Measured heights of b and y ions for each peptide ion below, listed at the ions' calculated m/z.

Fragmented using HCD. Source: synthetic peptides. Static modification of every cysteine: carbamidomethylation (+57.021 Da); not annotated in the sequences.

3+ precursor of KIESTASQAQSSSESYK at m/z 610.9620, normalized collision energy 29
147.113	5	y1
242.186	2	b2
310.176	6	y2
315.676	4	b6 2+
359.193	12	b7 2+
371.229	10	b3
394.177	1	y7 2+
397.208	14	y3
423.222	8	b8 2+
458.206	5	y8 2+
458.261	2	b4
458.740	15	b9 2+
493.725	2	y9 2+
522.770	2	b10 2+
526.251	6	y4
559.309	11	b5
566.286	4	b11 2+
601.270	1	y11 2+
613.283	19	y5
630.346	39	b6
700.315	38	y6
717.378	19	b7
787.347	100	y7
845.436	36	b8
915.405	39	y8
916.473	21	b9
986.443	34	y9
1044.532	3	b10
1114.501	2	y10
1201.533	1	y11

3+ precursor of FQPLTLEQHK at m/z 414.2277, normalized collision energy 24
147.113	5	y1
206.619	1	y3 2+
276.134	27	b2
284.172	4	y2
327.682	2	y5 2+
378.206	4	y6 2+
412.230	5	y3
434.748	4	y7 2+
483.274	100	y8 2+
486.271	2	b4
541.273	10	y4
547.304	1	y9 2+
587.319	6	b5
654.357	11	y5
700.403	1	b6
755.405	39	y6
868.489	9	y7

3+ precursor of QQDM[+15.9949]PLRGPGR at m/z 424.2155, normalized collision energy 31
175.119	7	y1
232.140	1	y2
257.124	2	b2
271.662	14	y5 2+
328.204	8	y6 2+
329.193	4	y3
376.730	100	y7 2+
386.215	12	y4
450.248	26	y8 2+
507.761	35	y9 2+
571.790	4	y10 2+

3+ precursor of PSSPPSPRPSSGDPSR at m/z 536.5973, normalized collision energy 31
175.119	5	y1
185.092	27	b2
272.124	10	b3
359.204	96	y3
369.177	1	b4
401.688	1	y8 2+
403.711	1	b8 2+
528.265	7	y10 2+
571.781	11	y11 2+
620.307	73	y12 2+
625.294	10	b13 2+
668.834	98	y13 2+
712.350	86	y14 2+
755.866	100	y15 2+
802.369	2	y8

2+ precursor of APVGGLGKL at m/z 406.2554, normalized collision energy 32
132.102	11	y1
169.097	61	b2
260.197	20	y2
268.166	5	b3
317.218	30	y3
322.211	2	y7 2+
325.187	5	b4
370.737	49	y8 2+
382.208	3	b5
430.302	7	y4
487.324	12	y5
495.293	3	b6
544.345	100	y6
552.314	2	b7
643.414	65	y7
680.409	2	b8
740.466	10	y8

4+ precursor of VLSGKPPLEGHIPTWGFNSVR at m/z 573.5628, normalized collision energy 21
159.092	3	Imm-W
175.119	1	y1
213.160	24	b2
238.135	1	y4 2+
274.187	1	y2
300.192	1	b3
311.669	3	y5 2+
340.180	2	y6 2+
361.219	3	y3
433.219	2	y7 2+
475.262	10	y4
476.273	3	b14 3+
485.308	1	b5
532.270	12	y9 2+
538.300	1	b15 3+
557.307	2	b16 3+
558.314	4	b11 2+
588.812	1	y10 2+
602.981	2	y16 3+
614.856	4	b12 2+
622.331	4	y5
644.344	1	b18 3+
645.679	1	y17 3+
664.687	2	y18 3+
673.355	1	b19 3+
679.352	10	y6
685.852	1	y12 2+
693.697	100	y19 3+
713.906	6	b14 2+
731.392	15	y20 3+
750.373	1	y13 2+
806.946	2	b15 2+
835.457	6	b16 2+
855.442	1	y15 2+
865.432	1	y7
903.968	7	y16 2+
908.991	1	b17 2+
966.479	1	y8
1063.532	6	y9
1228.705	1	b12

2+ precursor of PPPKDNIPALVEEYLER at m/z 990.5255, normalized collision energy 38
175.119	16	y1
195.113	7	b2
304.162	2	y2
417.246	2	y3
580.309	12	y4
609.822	1	y10 2+
649.330	5	b6
666.364	3	y11 2+
709.352	10	y5
762.414	6	b7
838.394	4	y6
844.946	1	y14 2+
893.473	4	y15 2+
937.463	6	y7
941.999	36	y16 2+
1043.588	1	b10
1050.547	4	y8
1121.584	6	y9
1218.636	100	y10
1331.721	7	y11
1445.763	14	y12
1560.790	7	y13
1688.885	2	y14
1785.938	6	y15

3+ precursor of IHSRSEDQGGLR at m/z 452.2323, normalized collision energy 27
175.119	2	y1
251.150	18	b2
345.224	1	y3
355.683	2	b6 2+
402.246	8	y4
413.196	8	b7 2+
477.225	2	b8 2+
509.257	3	y9 2+
530.305	11	y5
552.773	100	y10 2+
621.303	38	y11 2+
645.331	3	y6
825.385	1	b7
861.406	1	y8

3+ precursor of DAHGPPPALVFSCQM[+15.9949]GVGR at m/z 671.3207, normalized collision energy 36
175.119	22	y1
232.140	43	y2
288.132	15	b6 2+
324.130	16	b3
336.659	15	b7 2+
372.177	16	b8 2+
381.152	10	b4
388.230	35	y4
428.719	17	b9 2+
478.204	15	b5
535.266	14	y5
575.257	16	b6
663.324	15	y6
743.347	99	b8
823.355	28	y7
856.431	100	b9
910.387	39	y8
955.500	34	b10
1057.455	33	y9

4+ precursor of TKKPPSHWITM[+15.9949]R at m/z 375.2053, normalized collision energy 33
175.119	33	y1
212.105	5	y3 2+
230.150	16	b2
321.512	7	b8 3+
322.154	13	y2
359.206	100	b9 3+
380.859	3	y9 3+
388.724	38	b7 2+
423.202	61	y3
430.216	10	y6 2+
473.732	5	y7 2+
481.764	24	b8 2+
522.258	15	y8 2+
536.286	19	y4
538.306	4	b9 2+
570.785	19	y9 2+
722.365	12	y5
776.441	4	b7

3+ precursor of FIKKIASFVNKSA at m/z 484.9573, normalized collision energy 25
177.087	29	y2
261.160	20	b2
305.182	6	y3
333.184	10	y6 2+
351.239	13	b6 2+
376.701	4	y7 2+
389.255	4	b3
394.755	5	b7 2+
419.225	26	y4
468.289	11	b8 2+
518.293	37	y5
532.809	9	y10 2+
574.845	9	b10 2+
596.856	100	y11 2+
638.892	24	b11 2+
653.398	20	y12 2+
665.362	18	y6
682.408	17	b12 2+
701.471	10	b6
752.394	14	y7
788.503	5	b7
823.431	5	y8

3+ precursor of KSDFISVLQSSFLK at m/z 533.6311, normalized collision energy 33
147.113	25	y1
260.197	15	y2
331.161	9	b3
407.265	9	y3
411.740	9	y7 2+
478.230	30	b4
494.297	19	y4
581.329	82	y5
591.314	28	b5
678.346	45	b6
709.388	100	y6
777.414	75	b7
822.472	64	y7
890.498	11	b8
921.540	9	y8
1008.572	8	y9

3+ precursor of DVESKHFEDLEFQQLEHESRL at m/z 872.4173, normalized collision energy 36
132.102	2	y1
215.103	67	b2
288.203	9	y2
321.172	34	y5 2+
344.145	33	b3
375.235	67	y3
385.693	6	y6 2+
422.203	1	b7 2+
431.177	9	b4
442.235	13	y7 2+
486.725	6	b8 2+
504.278	47	y4
506.265	3	y8 2+
544.238	42	b9 2+
559.272	3	b5
570.294	7	y9 2+
600.780	10	b10 2+
641.337	98	y5
643.828	13	y10 2+
665.302	24	b11 2+
696.331	6	b6
708.349	5	y11 2+
738.836	9	b12 2+
764.891	6	y12 2+
770.379	100	y6
802.865	10	b13 2+
822.405	4	y13 2+
843.400	10	b7
866.894	3	b14 2+
883.463	69	y7
886.926	5	y14 2+
960.460	10	y15 2+
972.442	13	b8
1011.522	50	y8
1028.990	18	y16 2+
1087.469	14	b9
1139.580	22	y9
1200.553	9	b10
1286.649	15	y10
1329.596	11	b11
1415.691	5	y11